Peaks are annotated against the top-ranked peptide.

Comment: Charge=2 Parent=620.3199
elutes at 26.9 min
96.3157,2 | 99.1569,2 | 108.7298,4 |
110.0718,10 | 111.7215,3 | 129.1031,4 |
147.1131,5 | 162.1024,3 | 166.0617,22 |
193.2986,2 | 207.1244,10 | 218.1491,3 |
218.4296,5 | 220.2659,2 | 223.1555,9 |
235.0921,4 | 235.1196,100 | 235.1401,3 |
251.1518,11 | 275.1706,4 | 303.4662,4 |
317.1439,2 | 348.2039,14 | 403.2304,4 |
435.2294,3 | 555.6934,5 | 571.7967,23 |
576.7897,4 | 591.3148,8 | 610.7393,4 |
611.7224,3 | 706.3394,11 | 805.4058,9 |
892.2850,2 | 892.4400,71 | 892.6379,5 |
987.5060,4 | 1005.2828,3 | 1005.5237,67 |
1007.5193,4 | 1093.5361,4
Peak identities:
y1: 147.11
y2: 218.15
y3: 275.17
y4: 403.23
y6: 591.31
y7: 706.34
y8: 805.41
y9: 892.44
y10: 1005.52
y11++: 571.80
b2: 235.12
b3: 348.20
b11: 1093.54
y1-H2O: 129.10
y10-H2O: 987.51
a2: 207.12
HI-CO internal: 223.16
HI internal: 251.15
TSQ internal: 317.14
imm. H: 110.07
Sequence: PHISVDTSQGAK 99%
Formula: C52H86N16O19
Monoisotopic mass: 1238.6255 Da
Precursor error: -0.2 ppm
Intensity explained: 81%
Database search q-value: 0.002
From protein: Endoplasmic reticulum chaperone BiP (Hsc70-3, P29844)
Taxon: Drosophila melanogaster
Measured neutral mass: 1238.625 Da
Stretches of unproven order: T7-S8

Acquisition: The sample was prepared from Drosophila melanogaster. Conditions of this sample: material: cultured cells; medium: Schneider's Drosophila medium; time: 48 h. For digestion, trypsin was used. Instrument: Q Exactive HF (fragmentation by HCD).